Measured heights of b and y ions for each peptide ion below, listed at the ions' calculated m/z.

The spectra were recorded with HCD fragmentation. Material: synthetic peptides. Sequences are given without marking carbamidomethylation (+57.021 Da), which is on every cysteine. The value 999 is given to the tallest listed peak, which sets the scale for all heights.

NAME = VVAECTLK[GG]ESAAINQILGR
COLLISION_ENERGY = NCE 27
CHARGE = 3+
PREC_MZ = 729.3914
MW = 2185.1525
175.119 / 70 [y1+]; 199.144 / 679 [b2+]; 232.140 / 310 [y2+]; 270.181 / 190 [b3+]; 345.224 / 410 [y3+]; 350.709 / 40 [y6++]; 399.224 / 110 [b4+]; 407.251 / 50 [y7++]; 442.769 / 10 [y8++]; 458.309 / 260 [y4+]
559.254 / 50 [b5+]; 586.367 / 240 [y5+]; 616.303 / 20 [b10++]; 651.822 / 40 [b11++]; 660.302 / 40 [b6+]; 687.340 / 80 [b12++]; 700.410 / 999 [y6+]; 707.394 / 230 [y12++]; 743.882 / 30 [b13++]; 763.936 / 90 [y13++]
773.386 / 90 [b7+]; 800.904 / 10 [b14++]; 813.494 / 529 [y7+]; 864.933 / 40 [b15++]; 884.531 / 579 [y8+]; 894.475 / 230 [y15++]; 921.475 / 20 [b16++]; 955.568 / 250 [y9+]; 958.997 / 160 [y16++]; 994.515 / 769 [y17++]
1042.600 / 370 [y10+]; 1044.049 / 60 [y18++]; 1144.567 / 40 [b9+]; 1171.643 / 340 [y11+]; 1302.636 / 20 [b11+]; 1373.673 / 50 [b12+]; 1413.781 / 120 [y12+]; 1526.865 / 30 [y13+]

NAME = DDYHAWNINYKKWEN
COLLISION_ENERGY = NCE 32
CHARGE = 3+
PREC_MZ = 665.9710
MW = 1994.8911
133.061 / 340 [y1+]; 231.061 / 190 [b2+]; 262.103 / 50 [y2+]; 394.654 / 90 [b6++]; 434.222 / 160 [y6++]; 448.183 / 50 [y3+]; 451.675 / 200 [b7++]; 491.243 / 220 [y7++]; 531.183 / 420 [b4+]; 547.785 / 110 [y8++]
576.278 / 400 [y4+]; 602.221 / 649 [b5+]; 604.807 / 90 [y9++]; 697.846 / 230 [y10++]; 704.373 / 350 [y5+]; 733.365 / 519 [y11++]; 788.300 / 330 [b6+]; 801.894 / 210 [y12++]; 867.436 / 340 [y6+]; 902.343 / 999 [b7+]
981.479 / 290 [y7+]; 1015.427 / 160 [b8+]; 1094.563 / 60 [y8+]; 1129.470 / 90 [b9+]

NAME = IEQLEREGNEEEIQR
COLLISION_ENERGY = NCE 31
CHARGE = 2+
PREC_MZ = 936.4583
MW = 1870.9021
175.119 / 710 [y1+]; 243.134 / 241 [b2+]; 303.178 / 132 [y2+]; 371.193 / 433 [b3+]; 416.262 / 445 [y3+]; 484.277 / 84 [b4+]; 545.304 / 397 [y4+]; 599.789 / 48 [b10++]; 613.319 / 48 [b5+]; 630.302 / 674 [y10++]
664.310 / 60 [b11++]; 674.347 / 349 [y5+]; 694.824 / 72 [y11++]; 728.831 / 84 [b12++]; 751.366 / 84 [y12++]; 769.420 / 169 [b6+]; 785.373 / 72 [b13++]; 803.389 / 120 [y6+]; 815.395 / 999 [y13++]; 879.916 / 72 [y14++]
898.463 / 180 [b7+]; 917.432 / 84 [y7+]; 955.484 / 24 [b8+]; 974.454 / 541 [y8+]; 1069.527 / 84 [b9+]; 1103.496 / 421 [y9+]; 1198.570 / 217 [b10+]; 1327.612 / 301 [b11+]; 1456.655 / 493 [b12+]; 1569.739 / 169 [b13+]
1697.798 / 229 [b14+]

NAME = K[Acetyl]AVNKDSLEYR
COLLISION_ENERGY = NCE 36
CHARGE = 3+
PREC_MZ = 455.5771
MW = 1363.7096
171.113 / 170 [b3++]; 175.119 / 350 [y1+]; 242.150 / 390 [b2+]; 338.182 / 999 [y2+]; 341.218 / 210 [b3+]; 349.695 / 40 [b6++]; 393.211 / 20 [b7++]; 455.261 / 40 [b4+]; 455.735 / 130 [y7++]; 467.225 / 500 [y3+]
512.757 / 100 [y8++]; 562.291 / 40 [y9++]; 580.309 / 260 [y4+]; 597.809 / 50 [y10++]; 667.341 / 819 [y5+]; 698.383 / 30 [b6+]; 782.368 / 739 [y6+]; 785.415 / 30 [b7+]; 910.463 / 180 [y7+]; 1024.506 / 170 [y8+]

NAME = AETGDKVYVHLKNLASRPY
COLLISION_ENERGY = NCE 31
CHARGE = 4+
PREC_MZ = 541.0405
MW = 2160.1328
182.081 / 21 [y1+]; 201.087 / 333 [b2+]; 279.134 / 42 [y2+]; 297.156 / 21 [y5++]; 302.135 / 31 [b3+]; 353.698 / 10 [y6++]; 400.228 / 52 [y10+++]; 435.235 / 31 [y3+]; 474.767 / 52 [y8++]; 522.267 / 343 [y4+]
563.326 / 31 [y14+++]; 593.304 / 270 [y5+]; 599.838 / 166 [y10++]; 601.669 / 21 [y15+++]; 620.676 / 177 [y16+++]; 628.343 / 31 [b17+++]; 649.372 / 125 [y11++]; 654.358 / 999 [y17+++]; 671.362 / 42 [b12++]; 697.372 / 198 [y18+++]
701.346 / 52 [b7+]; 706.388 / 104 [y6+]; 728.383 / 21 [b13++]; 730.904 / 156 [y12++]; 780.438 / 83 [y13++]; 820.431 / 146 [y7+]; 864.410 / 31 [b8+]; 948.526 / 73 [y8+]; 963.478 / 31 [b9+]

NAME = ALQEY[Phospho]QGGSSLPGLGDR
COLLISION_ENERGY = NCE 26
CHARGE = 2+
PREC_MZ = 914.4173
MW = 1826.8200
175.119 / 40 [y1+]; 185.128 / 40 [b2+]; 290.146 / 10 [y2+]; 313.187 / 70 [b3+]; 347.167 / 160 [y3+]; 442.230 / 60 [b4+]; 460.251 / 20 [y4+]; 517.273 / 50 [y5+]; 614.326 / 999 [y6+]; 685.259 / 70 [b5+]
727.410 / 90 [y7+]; 758.327 / 20 [y14++]; 814.442 / 90 [y8+]; 822.357 / 130 [y15++]; 870.339 / 40 [b7+]; 878.899 / 20 [y16++]; 901.474 / 60 [y9+]; 927.361 / 20 [b8+]; 958.495 / 90 [y10+]; 1014.393 / 30 [b9+]
1015.517 / 270 [y11+]; 1101.425 / 30 [b10+]; 1143.575 / 160 [y12+]; 1214.509 / 90 [b11+]; 1386.605 / 110 [y13+]; 1481.667 / 20 [b14+]; 1515.648 / 70 [y14+]

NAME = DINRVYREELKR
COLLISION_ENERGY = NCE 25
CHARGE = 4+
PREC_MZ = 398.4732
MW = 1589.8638
175.119 / 30 [y1+]; 208.653 / 110 [y3++]; 229.118 / 20 [b2+]; 250.135 / 10 [b4++]; 303.214 / 30 [y2+]; 416.911 / 30 [y9+++]; 454.925 / 999 [y10+++]; 492.620 / 130 [y11+++]; 497.277 / 50 [y7++]; 523.773 / 10 [b8++]
546.812 / 20 [y8++]; 588.294 / 90 [b9++]

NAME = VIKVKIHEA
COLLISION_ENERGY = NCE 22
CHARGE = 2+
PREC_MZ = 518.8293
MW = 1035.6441
213.160 / 220 [b2+]; 219.098 / 60 [y2+]; 341.255 / 60 [b3+]; 356.156 / 80 [y3+]; 409.784 / 80 [b7++]; 412.753 / 999 [y7++]; 440.323 / 100 [b4+]; 469.241 / 70 [y4+]; 469.295 / 220 [y8++]; 474.305 / 360 [b8++]
568.418 / 40 [b5+]; 597.336 / 200 [y5+]; 681.502 / 50 [b6+]; 696.404 / 360 [y6+]; 818.561 / 120 [b7+]; 824.499 / 599 [y7+]

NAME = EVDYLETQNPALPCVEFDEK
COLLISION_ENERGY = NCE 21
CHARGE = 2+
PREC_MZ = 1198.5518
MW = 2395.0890
276.155 / 20 [y2+]; 391.182 / 40 [y3+]; 507.209 / 20 [b4+]; 538.251 / 40 [y4+]; 620.293 / 60 [b5+]; 667.293 / 70 [y5+]; 749.335 / 70 [b6+]; 766.362 / 10 [y6+]; 850.383 / 50 [b7+]; 926.392 / 10 [y7+]
945.451 / 10 [y16++]; 978.441 / 90 [b8+]; 1023.445 / 999 [y8+]; 1026.983 / 10 [y17++]; 1092.484 / 200 [b9+]; 1136.529 / 100 [y9+]; 1189.537 / 70 [b10+]; 1207.566 / 20 [y10+]; 1260.574 / 60 [b11+]; 1304.619 / 320 [y11+]
1373.658 / 320 [b12+]; 1418.662 / 120 [y12+]; 1647.768 / 60 [y14+]; 1776.811 / 30 [y15+]

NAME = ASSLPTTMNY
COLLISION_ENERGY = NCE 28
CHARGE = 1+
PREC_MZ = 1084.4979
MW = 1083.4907
246.108 / 20 [b3+]; 296.124 / 60 [y2+]; 359.193 / 40 [b4+]; 427.165 / 20 [y3+]; 456.245 / 10 [b5+]; 528.212 / 110 [y4+]; 557.293 / 20 [b6+]; 629.260 / 10 [y5+]; 726.313 / 999 [y6+]; 789.381 / 20 [b8+]
839.397 / 70 [y7+]; 903.424 / 30 [b9+]

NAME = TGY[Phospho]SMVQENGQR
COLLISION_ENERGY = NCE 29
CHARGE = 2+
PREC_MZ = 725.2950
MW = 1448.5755
159.076 / 40 [b2+]; 175.119 / 150 [y1+]; 360.199 / 140 [y3+]; 402.106 / 370 [b3+]; 474.242 / 230 [y4+]; 489.138 / 210 [b4+]; 603.284 / 440 [y5+]; 620.179 / 240 [b5+]; 719.247 / 150 [b6+]; 731.343 / 999 [y6+]
830.411 / 519 [y7+]; 847.306 / 40 [b7+]; 961.452 / 280 [y8+]; 1048.484 / 490 [y9+]; 1291.514 / 80 [y10+]

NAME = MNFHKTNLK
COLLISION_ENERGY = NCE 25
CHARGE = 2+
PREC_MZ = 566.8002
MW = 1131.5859
147.113 / 699 [y1+]; 246.091 / 999 [b2+]; 260.197 / 130 [y2+]; 393.159 / 200 [b3+]; 444.259 / 839 [y7++]; 475.287 / 480 [y4+]; 493.747 / 440 [b8++]; 501.280 / 829 [y8++]; 530.218 / 400 [b4+]; 603.382 / 619 [y5+]
658.313 / 410 [b5+]; 740.441 / 679 [y6+]; 873.404 / 130 [b7+]; 887.510 / 699 [y7+]; 986.488 / 470 [b8+]; 1001.553 / 160 [y8+]